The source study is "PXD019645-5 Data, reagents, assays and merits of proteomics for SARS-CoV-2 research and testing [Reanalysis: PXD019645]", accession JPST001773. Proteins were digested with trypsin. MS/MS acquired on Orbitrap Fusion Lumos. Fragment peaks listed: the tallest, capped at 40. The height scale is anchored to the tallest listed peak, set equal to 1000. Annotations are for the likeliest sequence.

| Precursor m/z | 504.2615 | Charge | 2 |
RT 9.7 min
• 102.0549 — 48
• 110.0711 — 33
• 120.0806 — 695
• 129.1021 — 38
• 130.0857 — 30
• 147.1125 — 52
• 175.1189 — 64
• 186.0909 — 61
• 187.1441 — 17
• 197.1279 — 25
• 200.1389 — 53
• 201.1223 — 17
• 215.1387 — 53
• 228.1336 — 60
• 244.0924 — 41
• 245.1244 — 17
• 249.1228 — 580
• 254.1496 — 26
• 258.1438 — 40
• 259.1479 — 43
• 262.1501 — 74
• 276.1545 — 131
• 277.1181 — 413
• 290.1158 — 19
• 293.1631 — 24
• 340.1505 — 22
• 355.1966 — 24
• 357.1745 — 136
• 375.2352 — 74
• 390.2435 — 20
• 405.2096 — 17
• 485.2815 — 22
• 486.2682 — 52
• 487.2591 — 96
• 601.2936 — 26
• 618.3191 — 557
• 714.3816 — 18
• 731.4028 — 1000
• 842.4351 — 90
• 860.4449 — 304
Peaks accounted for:
m/z 102.0549: E immonium
m/z 120.0806: F immonium
m/z 175.1189: y1
m/z 201.1223: internal-LS
m/z 244.0924: internal-DQ
m/z 245.1244: y2-17
m/z 249.1228: a2
m/z 262.1501: y2
m/z 277.1181: b2
m/z 357.1745: internal-IDQ
m/z 375.2352: y3
m/z 485.2815: y4-18
m/z 486.2682: y4-17
m/z 601.2936: y5-17
m/z 618.3191: y5
m/z 714.3816: y6-17
m/z 731.4028: y6
m/z 842.4351: y7-18
m/z 860.4449: y7
Ranked matches:
- FEIDQLSR [high]
Theoretical neutral mass: 1006.5084 Da; Error: +0.1 ppm; Bonds covered: 6 of 7